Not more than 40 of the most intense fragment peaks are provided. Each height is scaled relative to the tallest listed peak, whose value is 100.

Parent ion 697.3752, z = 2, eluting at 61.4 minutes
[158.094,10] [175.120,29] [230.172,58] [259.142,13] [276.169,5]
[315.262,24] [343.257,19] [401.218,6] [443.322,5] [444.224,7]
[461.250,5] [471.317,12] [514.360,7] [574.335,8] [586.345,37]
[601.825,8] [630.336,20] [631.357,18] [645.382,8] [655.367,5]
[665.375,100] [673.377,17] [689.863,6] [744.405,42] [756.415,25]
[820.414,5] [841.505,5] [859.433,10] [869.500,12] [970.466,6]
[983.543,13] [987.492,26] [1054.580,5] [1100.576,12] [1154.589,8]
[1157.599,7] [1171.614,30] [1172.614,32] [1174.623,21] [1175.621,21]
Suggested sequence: (tmt)-IQDSM(ox)LNATR
Reliability: 99%
PTMs: a TMT 6/10/11-plex tag on the N-terminus and oxidation on M5
Formula: C54[13C]4H101N16[15N]O20S
Error: +8.9 ppm
Explained intensity: 73%
Backbone bonds with an ion: 8 of 9
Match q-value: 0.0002
Species: Desulfitobacterium hafniense
Measured neutral mass: 1392.736 Da
Peaks accounted for:
y1-NH3 158.094
y1 175.120
whole tag 230.172
y2-NH3 259.142
y2 276.169
a1 315.262
b1 343.257
a2 443.322
y4-NH3 444.224
y4 461.250
b2 471.317
y5 574.335
b3 586.345
a4 645.382
b4-H2O 655.367
parent-CH4SO²⁺ 665.375
b4 673.377
y7-CH4SO 744.405
b5-CH4SO 756.415
b5 820.414
y8-CH4SO 859.433
b6-CH4SO 869.500
b7-CH4SO 983.543
y9-CH4SO 987.492
b8-CH4SO 1054.580
b8-H2O 1100.576

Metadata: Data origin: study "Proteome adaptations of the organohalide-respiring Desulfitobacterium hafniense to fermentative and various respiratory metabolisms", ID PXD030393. The sample comes from Desulfitobacterium hafniense DCB-2. Recorded for this sample: strain: DCB-2; material: cells; extract: OFF-Gel peptide fraction; fraction: 07. Protease used: trypsin. MS2 spectra: HCD, acquired on Orbitrap Fusion Lumos.